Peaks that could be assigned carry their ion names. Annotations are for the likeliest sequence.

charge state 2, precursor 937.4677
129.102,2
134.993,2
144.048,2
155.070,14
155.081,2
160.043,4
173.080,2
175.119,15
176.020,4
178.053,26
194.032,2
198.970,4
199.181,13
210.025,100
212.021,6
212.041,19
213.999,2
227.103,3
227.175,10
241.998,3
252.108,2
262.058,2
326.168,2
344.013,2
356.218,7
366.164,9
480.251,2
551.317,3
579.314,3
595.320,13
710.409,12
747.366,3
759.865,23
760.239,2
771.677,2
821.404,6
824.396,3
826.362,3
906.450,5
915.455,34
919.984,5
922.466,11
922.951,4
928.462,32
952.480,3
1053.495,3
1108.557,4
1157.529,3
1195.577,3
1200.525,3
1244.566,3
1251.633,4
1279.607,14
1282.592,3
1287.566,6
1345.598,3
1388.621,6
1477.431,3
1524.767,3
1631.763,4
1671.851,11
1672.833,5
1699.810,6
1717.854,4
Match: no confident match

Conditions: The material is from Arabidopsis thaliana. 2-week-old seedlings ground in liquid nitrogen, extracted in SPII+ buffer, anti-FLAG M2 or RFP-trap magnetic bead IP; digested peptides run on an Ultimate 3000 nanoLC with a 90 min gradient on a Q Exactive; Proteome Discoverer search against Araport11. Sample conditions: strain: Col-0; material: seedlings; time: 2 weeks old. Proteolysis was carried out with trypsin. Mass spectrometer Q Exactive, fragmentation HCD.